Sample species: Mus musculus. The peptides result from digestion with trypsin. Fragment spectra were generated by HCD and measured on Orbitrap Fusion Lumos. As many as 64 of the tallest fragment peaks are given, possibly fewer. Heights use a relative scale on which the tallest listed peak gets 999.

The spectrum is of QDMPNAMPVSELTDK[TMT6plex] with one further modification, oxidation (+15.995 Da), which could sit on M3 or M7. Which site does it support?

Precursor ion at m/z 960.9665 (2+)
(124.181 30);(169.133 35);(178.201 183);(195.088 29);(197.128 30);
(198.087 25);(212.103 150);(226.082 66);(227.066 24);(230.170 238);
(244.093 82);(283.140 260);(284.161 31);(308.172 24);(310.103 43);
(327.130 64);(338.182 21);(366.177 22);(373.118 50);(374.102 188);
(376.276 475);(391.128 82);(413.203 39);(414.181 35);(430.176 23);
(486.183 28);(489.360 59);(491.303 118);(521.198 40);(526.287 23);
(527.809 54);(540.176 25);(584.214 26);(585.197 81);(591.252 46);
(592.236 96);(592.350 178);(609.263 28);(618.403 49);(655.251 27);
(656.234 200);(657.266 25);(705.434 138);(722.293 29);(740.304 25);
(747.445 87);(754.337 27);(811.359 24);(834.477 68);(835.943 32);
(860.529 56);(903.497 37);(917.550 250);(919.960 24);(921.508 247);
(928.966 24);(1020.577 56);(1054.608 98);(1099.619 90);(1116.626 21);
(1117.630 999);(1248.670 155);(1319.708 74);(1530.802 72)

QDM[Oxidation]PNAMPVSELTDK[TMT6plex], with M3 as the site. What is seen for b3 at 391.128, y9 at 1248.670 and y10 at 1319.708 fits M3 and does not fit M7.

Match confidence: 0.99
Peak annotations: 169.133: int. PV-28; 197.128: int. PV; 212.103: int. PN; 226.082: b2-18; 227.066: b2-17; 230.170: intact tag; 244.093: b2; 283.140: int. PNA; 284.161: int. PVS; 327.130: b3-64; 373.118: b3-18; 374.102: b3-17; 376.276: y1; 391.128: b3; 413.203: int. PVSE; 414.181: int. PNAM; 430.176: int. M[Oxidation]PNA; 491.303: y2; 526.287: int. PVSEL; 584.214: b5-18; 585.197: b5-17; 592.350: y3; 609.263: b6-64; 655.251: b6-18; 656.234: b6-17; 705.434: y4; 740.304: b7-64; 834.477: y5; 903.497: y6-18; 921.508: y6; 928.966: parent-64^2; 1020.577: y7; 1099.619: y8-18; 1117.630: y8; 1248.670: y9; 1319.708: y10; 1530.802: y12